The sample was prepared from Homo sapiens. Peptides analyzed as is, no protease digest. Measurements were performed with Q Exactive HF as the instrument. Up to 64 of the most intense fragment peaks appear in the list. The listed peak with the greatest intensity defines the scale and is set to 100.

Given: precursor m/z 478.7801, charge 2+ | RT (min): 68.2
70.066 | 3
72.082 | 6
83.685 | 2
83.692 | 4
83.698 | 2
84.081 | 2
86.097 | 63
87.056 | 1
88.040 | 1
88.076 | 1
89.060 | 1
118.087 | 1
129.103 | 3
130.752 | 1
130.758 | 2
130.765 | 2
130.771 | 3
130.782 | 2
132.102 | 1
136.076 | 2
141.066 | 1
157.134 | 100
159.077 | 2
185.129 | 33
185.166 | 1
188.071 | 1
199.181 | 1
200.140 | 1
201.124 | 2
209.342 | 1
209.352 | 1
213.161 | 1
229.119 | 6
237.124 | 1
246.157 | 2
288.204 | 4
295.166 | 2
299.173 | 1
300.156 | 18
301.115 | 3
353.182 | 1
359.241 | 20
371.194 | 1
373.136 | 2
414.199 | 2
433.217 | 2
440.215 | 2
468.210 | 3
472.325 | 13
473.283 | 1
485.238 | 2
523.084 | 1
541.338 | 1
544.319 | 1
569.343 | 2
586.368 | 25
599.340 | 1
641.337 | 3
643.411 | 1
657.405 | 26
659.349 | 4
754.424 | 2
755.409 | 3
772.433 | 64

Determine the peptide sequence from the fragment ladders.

In neutral form, the 2+ precursor at m/z 478.7801 has a mass of 955.546 Da.

y series, read from the C-terminus, beginning at water plus a proton (19.018):
y1 132.102: +113.084 = L/I
y2 288.204: +156.102 = R
y3 359.241: +71.037 = A
y4 472.325: +113.084 = L/I
y5 586.368: +114.043 = N
y6 657.405: +71.037 = A
y7 772.433: +115.028 = D
Last y ion to whole peptide (MH+): 184.12 = possibly A + L/I

Here is the b series, read from the N-terminus and starting from a proton (1.007):
b2 185.129: +184.122 = possibly A + L/I
b3 300.156: +115.027 = D
b4 371.194: +71.038 = A
b5 485.238: +114.044 = N

These singly charged ions give only part of the sequence: (184.122 Da)DANLARL. Read L as L or I.

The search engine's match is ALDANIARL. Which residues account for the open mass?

184.122 = AL (calculated 184.121)
The whole peptide comes to 955.545 Da, against 955.546 measured.

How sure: 99%
Marked peaks:
157.134,a2+
772.433,y7+
86.097,imm L/I
185.129,b2+
657.405,y6+
586.368,y5+
359.241,y3+
300.156,b3+
472.325,y4+
229.119,LD internal
288.204,y2+
755.409,y7-NH3+
468.210,b5-NH3+
301.115,DAN internal
414.199,LDAN internal
569.343,y5-NH3+
754.424,y7-H2O+
201.124,LD-CO internal
485.238,b5+
132.102,y1+
87.056,imm N
88.040,imm D
371.194,b4+
353.182,b4-H2O+
299.173,ANI internal